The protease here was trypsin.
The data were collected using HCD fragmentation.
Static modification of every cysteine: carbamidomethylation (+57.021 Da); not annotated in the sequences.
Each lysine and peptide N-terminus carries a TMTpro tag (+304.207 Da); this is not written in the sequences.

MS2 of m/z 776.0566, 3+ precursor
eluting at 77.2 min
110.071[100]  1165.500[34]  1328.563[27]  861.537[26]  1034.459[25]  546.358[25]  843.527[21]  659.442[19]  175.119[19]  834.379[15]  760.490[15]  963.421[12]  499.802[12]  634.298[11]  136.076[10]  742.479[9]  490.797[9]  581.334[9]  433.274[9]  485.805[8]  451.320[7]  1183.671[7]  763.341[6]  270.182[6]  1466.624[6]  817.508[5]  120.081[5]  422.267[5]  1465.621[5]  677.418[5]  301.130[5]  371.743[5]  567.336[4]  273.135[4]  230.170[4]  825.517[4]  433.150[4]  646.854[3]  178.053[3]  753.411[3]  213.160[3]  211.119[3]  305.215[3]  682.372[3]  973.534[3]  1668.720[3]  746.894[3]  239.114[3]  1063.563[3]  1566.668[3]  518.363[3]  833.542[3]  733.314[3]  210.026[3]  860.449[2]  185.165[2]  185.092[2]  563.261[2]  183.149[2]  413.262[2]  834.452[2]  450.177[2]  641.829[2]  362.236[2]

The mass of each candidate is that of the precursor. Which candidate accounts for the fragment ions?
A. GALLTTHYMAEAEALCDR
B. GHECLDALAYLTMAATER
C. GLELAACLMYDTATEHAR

The answer is GALLTTHYMAEAEALCDR, option A. In terms of matched b and y ions, the counts are 24 for A, 2 for B and 2 for C.

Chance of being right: 99%
Matched peaks: {"immonium H": 110.07, "immonium Y": 136.08, "y(1)": 175.12, "internal-TH-CO": 211.12, "internal-TH": 239.11, "internal-HY-CO": 273.14, "internal-HY": 301.13, "whole tag": 305.22, "b(1)": 362.24, "y(3)-NH3": 433.15, "b(2)": 433.27, "y(3)": 450.18, "b(7)-H2O^2+": 490.80, "b(7)^2+": 499.80, "a(3)": 518.36, "b(3)": 546.36, "y(4)": 563.26, "b(8)^2+": 581.33, "y(5)": 634.30, "b(9)^2+": 646.85, "b(4)": 659.44, "b(10)^2+": 682.37, "y(12)^2+": 733.31, "b(5)-H2O": 742.48, "b(11)^2+": 746.89, "b(5)": 760.49, "y(6)": 763.34, "a(6)": 833.54, "y(7)": 834.38, "b(6)-H2O": 843.53, "b(6)": 861.54, "y(8)": 963.42, "y(9)": 1034.46, "y(10)": 1165.50, "y(11)": 1328.56, "y(12)": 1465.62, "y(12) 13C": 1466.62, "y(13)": 1566.67}